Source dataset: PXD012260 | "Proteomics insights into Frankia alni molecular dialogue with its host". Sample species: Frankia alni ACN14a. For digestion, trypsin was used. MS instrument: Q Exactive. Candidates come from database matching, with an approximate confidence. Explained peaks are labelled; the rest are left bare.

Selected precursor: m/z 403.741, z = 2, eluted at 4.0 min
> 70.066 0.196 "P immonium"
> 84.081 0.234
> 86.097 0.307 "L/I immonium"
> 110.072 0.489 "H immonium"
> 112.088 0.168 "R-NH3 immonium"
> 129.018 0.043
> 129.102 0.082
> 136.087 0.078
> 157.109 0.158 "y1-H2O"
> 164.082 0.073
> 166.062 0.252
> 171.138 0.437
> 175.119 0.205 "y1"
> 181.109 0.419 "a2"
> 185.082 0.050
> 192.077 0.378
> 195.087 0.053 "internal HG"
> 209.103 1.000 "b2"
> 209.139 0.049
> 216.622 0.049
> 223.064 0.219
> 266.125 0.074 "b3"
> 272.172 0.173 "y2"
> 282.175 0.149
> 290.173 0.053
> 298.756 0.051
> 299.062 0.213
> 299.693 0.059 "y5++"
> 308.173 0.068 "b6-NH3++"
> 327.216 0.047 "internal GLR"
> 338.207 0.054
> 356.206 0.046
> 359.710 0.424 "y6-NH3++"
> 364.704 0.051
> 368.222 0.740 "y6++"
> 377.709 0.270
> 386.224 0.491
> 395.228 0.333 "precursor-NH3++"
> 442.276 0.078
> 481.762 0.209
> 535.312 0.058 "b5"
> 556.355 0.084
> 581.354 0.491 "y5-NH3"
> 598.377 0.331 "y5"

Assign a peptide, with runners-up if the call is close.
AHGLRPR, 0.99

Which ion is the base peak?
m/z 209.103 is b2: the first 2 residues (AH), charge 1+.

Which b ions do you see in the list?
b2, b3 and b5.

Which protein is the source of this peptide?
Beta-ketoadipyl CoA thiolase with thiolase-like domain, phenylacetic acid metabolism (FRAAL3092, Q0RL69), residues 285 to 291.